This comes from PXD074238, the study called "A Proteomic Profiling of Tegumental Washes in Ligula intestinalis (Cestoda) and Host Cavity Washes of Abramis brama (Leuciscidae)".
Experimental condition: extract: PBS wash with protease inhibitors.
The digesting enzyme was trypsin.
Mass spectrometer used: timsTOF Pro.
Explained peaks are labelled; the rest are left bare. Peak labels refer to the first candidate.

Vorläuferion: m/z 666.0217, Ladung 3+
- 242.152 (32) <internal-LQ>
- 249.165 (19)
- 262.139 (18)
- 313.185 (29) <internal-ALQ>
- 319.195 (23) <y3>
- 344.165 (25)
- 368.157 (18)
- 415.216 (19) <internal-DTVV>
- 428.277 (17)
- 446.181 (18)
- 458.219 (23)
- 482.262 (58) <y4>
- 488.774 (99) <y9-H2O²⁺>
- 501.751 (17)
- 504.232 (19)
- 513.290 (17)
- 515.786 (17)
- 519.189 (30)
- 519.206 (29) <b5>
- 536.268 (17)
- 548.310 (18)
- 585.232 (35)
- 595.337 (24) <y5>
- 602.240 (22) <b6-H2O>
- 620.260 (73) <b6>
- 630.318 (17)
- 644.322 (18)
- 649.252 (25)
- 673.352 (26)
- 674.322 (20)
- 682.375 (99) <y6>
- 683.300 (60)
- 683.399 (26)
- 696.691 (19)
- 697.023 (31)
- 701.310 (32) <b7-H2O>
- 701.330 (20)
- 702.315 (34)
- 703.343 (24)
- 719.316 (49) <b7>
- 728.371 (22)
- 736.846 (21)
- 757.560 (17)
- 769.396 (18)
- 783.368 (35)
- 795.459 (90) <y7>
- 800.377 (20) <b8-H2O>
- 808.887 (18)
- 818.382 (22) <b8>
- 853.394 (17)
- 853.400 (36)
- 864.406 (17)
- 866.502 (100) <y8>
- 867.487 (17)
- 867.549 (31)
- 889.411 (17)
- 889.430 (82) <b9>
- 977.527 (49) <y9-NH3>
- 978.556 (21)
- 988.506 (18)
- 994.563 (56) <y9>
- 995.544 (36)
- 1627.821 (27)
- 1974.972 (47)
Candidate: SSTQDTVVALQALSLYATK (99%)
Modified residues: none; Molecular formula: C87H146N22O31; Theoretical neutral mass: 1995.0524 Da; Error: -4.6 ppm; Share of listed intensity explained: 49%; Measured neutral mass: 1995.043 Da; Peptide ends: one end was not made by the enzyme